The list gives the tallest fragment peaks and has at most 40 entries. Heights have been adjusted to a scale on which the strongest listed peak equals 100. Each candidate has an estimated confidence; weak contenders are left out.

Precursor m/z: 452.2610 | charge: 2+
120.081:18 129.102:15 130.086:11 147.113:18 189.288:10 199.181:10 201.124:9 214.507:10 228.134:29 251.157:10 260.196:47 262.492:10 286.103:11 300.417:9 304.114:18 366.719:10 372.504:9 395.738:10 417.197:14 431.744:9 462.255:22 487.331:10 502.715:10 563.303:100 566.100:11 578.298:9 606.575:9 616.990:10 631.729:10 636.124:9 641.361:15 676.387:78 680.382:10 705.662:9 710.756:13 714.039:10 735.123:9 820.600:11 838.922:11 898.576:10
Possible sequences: {"GGLLTSDIK": "confident"}
Modified residues: none; Chemical formula: C39H70N10O14; Theoretical neutral mass: 902.5073 Da; Cleavages seen: 5 of 8; From protein: Glutathione peroxidase (CHLRE_03g197750v5, A8IWW7); Location: 157-165; Organism: Chlamydomonas reinhardtii; Observed mass: 902.507 Da
Fragment annotation: 129.102 is y1-18, 130.086 is y1-17, 147.113 is y1, 228.134 is b3, 260.196 is y2, 286.103 is int. TSD-18, 304.114 is int. TSD, 417.197 is int. LTSD, 462.255 is y4, 563.303 is y5, 676.387 is y6

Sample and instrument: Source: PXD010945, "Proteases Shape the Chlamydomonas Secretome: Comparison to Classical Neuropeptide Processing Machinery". Organism(s): Chlamydomonas reinhardtii. Sample conditions: material: soluble secretome of mating gametes; extract: SDS-PAGE gel slice, tryptic digest. The protease used was trypsin. Acquisition was done on Orbitrap Fusion.